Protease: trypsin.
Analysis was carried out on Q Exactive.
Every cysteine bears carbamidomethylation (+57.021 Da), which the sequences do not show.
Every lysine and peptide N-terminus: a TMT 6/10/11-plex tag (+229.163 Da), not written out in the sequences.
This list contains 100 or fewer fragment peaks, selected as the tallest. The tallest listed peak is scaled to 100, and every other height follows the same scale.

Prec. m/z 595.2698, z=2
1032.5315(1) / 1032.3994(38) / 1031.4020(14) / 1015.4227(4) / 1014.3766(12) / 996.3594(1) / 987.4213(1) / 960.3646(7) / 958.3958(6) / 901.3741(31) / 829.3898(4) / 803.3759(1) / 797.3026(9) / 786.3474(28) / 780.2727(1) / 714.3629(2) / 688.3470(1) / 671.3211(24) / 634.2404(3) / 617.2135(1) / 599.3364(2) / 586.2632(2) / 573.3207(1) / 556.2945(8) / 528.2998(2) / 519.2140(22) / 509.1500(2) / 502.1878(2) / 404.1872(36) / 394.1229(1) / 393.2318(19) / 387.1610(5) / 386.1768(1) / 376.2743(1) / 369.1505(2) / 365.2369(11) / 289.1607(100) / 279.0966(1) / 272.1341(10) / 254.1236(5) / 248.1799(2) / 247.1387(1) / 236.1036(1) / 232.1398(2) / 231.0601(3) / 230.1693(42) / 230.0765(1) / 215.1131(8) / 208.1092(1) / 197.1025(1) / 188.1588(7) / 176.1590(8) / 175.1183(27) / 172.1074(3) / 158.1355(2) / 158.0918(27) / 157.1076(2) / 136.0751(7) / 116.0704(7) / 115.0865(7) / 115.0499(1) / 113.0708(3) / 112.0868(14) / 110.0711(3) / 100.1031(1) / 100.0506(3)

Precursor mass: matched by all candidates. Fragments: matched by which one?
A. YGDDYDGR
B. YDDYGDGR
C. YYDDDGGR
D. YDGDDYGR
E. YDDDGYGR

C, namely YYDDDGGR. Matching b and y ions: 6 for A, 8 for B, 14 for C, 6 for D and 6 for E.

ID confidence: 99%
Labelled peaks:
175.1183 → y1+
232.1398 → y2+
289.1607 → y3+
404.1872 → y4+
519.2140 → y5+
634.2404 → y6+
797.3026 → y7+
393.2318 → b1+
556.2945 → b2+
671.3211 → b3+
786.3474 → b4+
901.3741 → b5+
958.3958 → b6+
1015.4227 → b7+
157.1076 → y1-H2O+
158.0918 → y1-NH3+
215.1131 → y2-NH3+
272.1341 → y3-NH3+
386.1768 → y4-H2O+
387.1610 → y4-NH3+
502.1878 → y5-NH3+
617.2135 → y6-NH3+
780.2727 → y7-NH3+
365.2369 → a1+
528.2998 → a2+
987.4213 → a7+
586.2632 → parent-H2O++
115.0499 → int(GG)
230.0765 → int(DGG)
231.0601 → int(DD)
279.0966 → int(YD)
394.1229 → int(YDD)
509.1500 → int(YDDD)
112.0868 → imm(R-NH3)
136.0751 → imm(Y)
230.1693 → whole tag